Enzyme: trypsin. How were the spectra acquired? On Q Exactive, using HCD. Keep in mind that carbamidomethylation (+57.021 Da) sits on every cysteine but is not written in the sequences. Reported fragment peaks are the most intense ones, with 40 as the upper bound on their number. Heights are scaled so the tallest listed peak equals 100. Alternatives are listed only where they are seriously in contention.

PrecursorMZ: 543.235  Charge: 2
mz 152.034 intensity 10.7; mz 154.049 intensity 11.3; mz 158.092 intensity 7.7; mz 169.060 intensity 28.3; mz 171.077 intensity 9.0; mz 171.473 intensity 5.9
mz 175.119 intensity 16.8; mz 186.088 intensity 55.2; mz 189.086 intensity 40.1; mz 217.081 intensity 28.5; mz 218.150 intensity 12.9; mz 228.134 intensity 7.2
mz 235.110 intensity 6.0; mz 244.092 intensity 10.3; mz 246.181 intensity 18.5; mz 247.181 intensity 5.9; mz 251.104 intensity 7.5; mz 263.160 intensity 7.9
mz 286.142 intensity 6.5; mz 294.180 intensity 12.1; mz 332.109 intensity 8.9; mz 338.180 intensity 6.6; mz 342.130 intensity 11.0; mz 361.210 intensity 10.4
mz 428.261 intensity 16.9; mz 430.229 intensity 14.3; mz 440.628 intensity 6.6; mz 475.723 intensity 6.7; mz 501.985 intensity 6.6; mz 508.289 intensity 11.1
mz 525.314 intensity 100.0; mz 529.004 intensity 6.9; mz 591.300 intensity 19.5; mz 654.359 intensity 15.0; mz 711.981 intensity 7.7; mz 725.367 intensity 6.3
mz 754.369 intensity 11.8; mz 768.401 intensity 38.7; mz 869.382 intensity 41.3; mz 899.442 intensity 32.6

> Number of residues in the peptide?
It contains 9 residues.

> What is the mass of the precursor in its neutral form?
In daltons, 1084.455, from (m/z − 1.00728) × 2.

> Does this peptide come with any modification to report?
The answer is no.

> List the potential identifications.
SEDYTEDVK (firm)

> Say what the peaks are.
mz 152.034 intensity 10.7 ?; mz 154.049 intensity 11.3 ?; mz 158.092 intensity 7.7 ?; mz 169.060 intensity 28.3 ?; mz 171.077 intensity 9.0 ?; mz 171.473 intensity 5.9 ?
mz 175.119 intensity 16.8 ?; mz 186.088 intensity 55.2 ?; mz 189.086 intensity 40.1 a2; mz 217.081 intensity 28.5 b2; mz 218.150 intensity 12.9 ?; mz 228.134 intensity 7.2 ?
mz 235.110 intensity 6.0 ?; mz 244.092 intensity 10.3 ?; mz 246.181 intensity 18.5 y2; mz 247.181 intensity 5.9 ?; mz 251.104 intensity 7.5 ?; mz 263.160 intensity 7.9 ?
mz 286.142 intensity 6.5 ?; mz 294.180 intensity 12.1 ?; mz 332.109 intensity 8.9 b3; mz 338.180 intensity 6.6 ?; mz 342.130 intensity 11.0 ?; mz 361.210 intensity 10.4 y3
mz 428.261 intensity 16.9 ?; mz 430.229 intensity 14.3 ?; mz 440.628 intensity 6.6 ?; mz 475.723 intensity 6.7 ?; mz 501.985 intensity 6.6 ?; mz 508.289 intensity 11.1 ?
mz 525.314 intensity 100.0 ?; mz 529.004 intensity 6.9 ?; mz 591.300 intensity 19.5 y5; mz 654.359 intensity 15.0 ?; mz 711.981 intensity 7.7 ?; mz 725.367 intensity 6.3 ?
mz 754.369 intensity 11.8 y6; mz 768.401 intensity 38.7 ?; mz 869.382 intensity 41.3 y7; mz 899.442 intensity 32.6 ?

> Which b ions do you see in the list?
b2 and b3.

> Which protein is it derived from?
Isoleucine--tRNA ligase (ileS, O66651), residues 653 to 661.

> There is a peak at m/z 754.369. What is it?
The annotation at m/z 754.369 is y6, which stands for the last 6 residues (YTEDVK), charge 1+.